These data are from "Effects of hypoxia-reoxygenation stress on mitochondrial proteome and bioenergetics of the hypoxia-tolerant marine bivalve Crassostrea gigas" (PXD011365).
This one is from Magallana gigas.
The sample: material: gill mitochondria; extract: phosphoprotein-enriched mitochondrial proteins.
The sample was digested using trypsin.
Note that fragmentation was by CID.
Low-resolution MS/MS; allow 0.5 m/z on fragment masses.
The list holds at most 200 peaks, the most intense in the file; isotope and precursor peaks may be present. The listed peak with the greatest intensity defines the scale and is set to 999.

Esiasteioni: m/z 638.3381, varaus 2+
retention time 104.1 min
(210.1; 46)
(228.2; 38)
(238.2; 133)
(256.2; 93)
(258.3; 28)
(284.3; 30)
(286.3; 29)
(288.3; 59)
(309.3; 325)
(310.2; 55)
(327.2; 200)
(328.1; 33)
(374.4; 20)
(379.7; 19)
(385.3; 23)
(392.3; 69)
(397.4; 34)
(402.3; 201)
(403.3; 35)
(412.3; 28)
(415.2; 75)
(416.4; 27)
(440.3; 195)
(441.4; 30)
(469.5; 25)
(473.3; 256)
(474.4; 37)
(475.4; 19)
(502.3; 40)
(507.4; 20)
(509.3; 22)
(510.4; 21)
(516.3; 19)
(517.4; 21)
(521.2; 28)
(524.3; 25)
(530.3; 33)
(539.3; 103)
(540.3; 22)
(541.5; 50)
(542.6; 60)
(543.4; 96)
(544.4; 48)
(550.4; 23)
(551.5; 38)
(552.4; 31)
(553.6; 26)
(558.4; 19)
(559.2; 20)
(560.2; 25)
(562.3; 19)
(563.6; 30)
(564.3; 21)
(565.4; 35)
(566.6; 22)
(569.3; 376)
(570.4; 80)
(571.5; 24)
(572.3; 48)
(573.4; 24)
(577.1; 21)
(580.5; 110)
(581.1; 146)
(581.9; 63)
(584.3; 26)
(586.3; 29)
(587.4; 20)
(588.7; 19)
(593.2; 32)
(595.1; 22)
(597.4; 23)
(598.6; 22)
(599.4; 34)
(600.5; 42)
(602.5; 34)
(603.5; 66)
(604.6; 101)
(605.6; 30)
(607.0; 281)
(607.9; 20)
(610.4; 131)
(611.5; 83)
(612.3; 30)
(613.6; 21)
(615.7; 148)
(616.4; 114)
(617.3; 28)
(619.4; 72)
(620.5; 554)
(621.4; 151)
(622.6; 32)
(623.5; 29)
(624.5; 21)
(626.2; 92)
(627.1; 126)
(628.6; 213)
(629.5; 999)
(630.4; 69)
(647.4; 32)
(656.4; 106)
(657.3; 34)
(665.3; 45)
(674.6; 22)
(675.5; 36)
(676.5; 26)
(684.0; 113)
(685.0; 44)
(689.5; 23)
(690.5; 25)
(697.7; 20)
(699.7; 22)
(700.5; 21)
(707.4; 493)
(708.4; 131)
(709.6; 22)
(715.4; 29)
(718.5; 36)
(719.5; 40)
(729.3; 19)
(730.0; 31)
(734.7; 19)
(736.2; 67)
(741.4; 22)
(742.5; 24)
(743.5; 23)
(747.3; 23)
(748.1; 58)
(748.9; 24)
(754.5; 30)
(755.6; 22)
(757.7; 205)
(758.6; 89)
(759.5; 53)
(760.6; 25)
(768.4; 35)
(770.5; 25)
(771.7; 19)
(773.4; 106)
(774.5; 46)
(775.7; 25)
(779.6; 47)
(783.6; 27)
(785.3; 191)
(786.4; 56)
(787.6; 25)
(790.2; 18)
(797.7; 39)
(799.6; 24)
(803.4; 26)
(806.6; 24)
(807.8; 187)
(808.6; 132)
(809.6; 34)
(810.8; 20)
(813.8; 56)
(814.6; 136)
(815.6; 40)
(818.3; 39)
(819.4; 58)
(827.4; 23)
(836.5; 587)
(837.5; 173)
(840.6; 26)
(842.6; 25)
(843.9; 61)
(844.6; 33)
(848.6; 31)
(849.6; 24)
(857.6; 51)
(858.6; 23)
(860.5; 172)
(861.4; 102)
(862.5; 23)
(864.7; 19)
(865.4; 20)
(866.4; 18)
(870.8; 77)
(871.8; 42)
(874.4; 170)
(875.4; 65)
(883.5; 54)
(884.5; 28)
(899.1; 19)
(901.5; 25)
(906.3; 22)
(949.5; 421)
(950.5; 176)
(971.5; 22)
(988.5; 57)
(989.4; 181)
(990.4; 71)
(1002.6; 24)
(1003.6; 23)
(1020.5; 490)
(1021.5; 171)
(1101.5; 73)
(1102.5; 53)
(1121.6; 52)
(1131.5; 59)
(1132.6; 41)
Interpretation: (cam)-PTALESFANLR
Estimated confidence: 0.85
PTMs: carbamidomethylation on the N-terminus
Theoretical neutral mass: 1274.6619 Da
Error: -0.2 ppm
Explained intensity: 48%
Precursor neutral mass: 1274.662 Da
Identified fragments:
mz,ion
629.5,prec-H2O^2
836.5,y7
620.5,y5
707.4,y6
1020.5,y9
949.5,y8
569.3,b5
309.3,b3-H2O
473.3,y4
402.3,y3
327.2,b3
440.3,b4
785.3,b7-H2O
950.5,y8 13C
837.5,y7 13C
1021.5,y9 13C
874.4,b8
621.4,y5 13C
238.2,b2-H2O
708.4,y6 13C
656.4,b6
256.2,b2
570.4,b5 13C
875.4,b8 13C
288.3,y2
988.5,b9
786.4,b7-H2O 13C
228.2,a2
474.4,y4 13C
403.3,y3 13C
657.3,b6 13C
441.4,b4 13C
412.3,a4
803.4,b7
1002.6,y9-H2O
689.5,y6-H2O
971.5,b9-NH3